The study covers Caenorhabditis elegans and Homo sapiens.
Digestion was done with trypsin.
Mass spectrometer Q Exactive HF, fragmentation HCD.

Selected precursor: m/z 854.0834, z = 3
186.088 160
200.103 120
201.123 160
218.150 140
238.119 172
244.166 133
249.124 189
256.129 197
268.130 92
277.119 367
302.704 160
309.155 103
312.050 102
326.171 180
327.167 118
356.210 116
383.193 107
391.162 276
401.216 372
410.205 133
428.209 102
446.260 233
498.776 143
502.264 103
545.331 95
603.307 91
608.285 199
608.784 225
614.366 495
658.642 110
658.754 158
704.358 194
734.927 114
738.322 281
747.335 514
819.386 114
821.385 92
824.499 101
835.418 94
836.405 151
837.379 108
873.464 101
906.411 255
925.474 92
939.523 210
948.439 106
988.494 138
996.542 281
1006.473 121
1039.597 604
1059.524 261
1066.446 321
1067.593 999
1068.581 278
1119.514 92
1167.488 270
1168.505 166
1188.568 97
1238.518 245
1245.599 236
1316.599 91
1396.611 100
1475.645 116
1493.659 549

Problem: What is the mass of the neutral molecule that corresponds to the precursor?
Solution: Using (m/z − 1.00728) × 3, the mass is 2559.228 Da.

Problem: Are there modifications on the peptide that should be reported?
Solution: Yes, namely carbamidomethylation on C17.

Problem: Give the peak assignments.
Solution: 401.22 = y3 +PER, 502.26 = y4 +T, 603.31 = y5 +T, 704.36 = y6 +T, 819.39 = y7 +D, 906.41 = y8 +S, 1066.45 = y9 +C(cam), 1167.49 = y10 +T, 1238.52 = y11 +A, 1396.61 = y13 +GT, 1493.66 = y14 +P, 747.34 = y14^2+, 614.37 = b6, 356.21 = b7^2+ +P, 824.50 = b8 +I, 939.52 = b9 +D, 996.54 = b10 +G, 498.78 = b10^2+, 1067.59 = b11 +A, 1475.65 = y14-H2O, 738.32 = y14-H2O^2+, 1039.60 = a11, 201.12 = int. TV, 238.12 = int. SAP-H2O, 256.13 = int. SAP, 326.17 = int. PID, 327.17 = int. APGT, 383.19 = int. PIDG

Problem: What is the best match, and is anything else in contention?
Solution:
1) RTVVSAPIDGAPGTATC(cam)SDTTTPER	firm, 99%

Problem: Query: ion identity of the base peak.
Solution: m/z 1067.593 is assigned as b11, that is, the first 11 residues (RTVVSAPIDGA), charge 1+.

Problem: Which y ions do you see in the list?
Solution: y3, y4, y5, y6, y7, y8, y9, y10, y11, y13 and y14.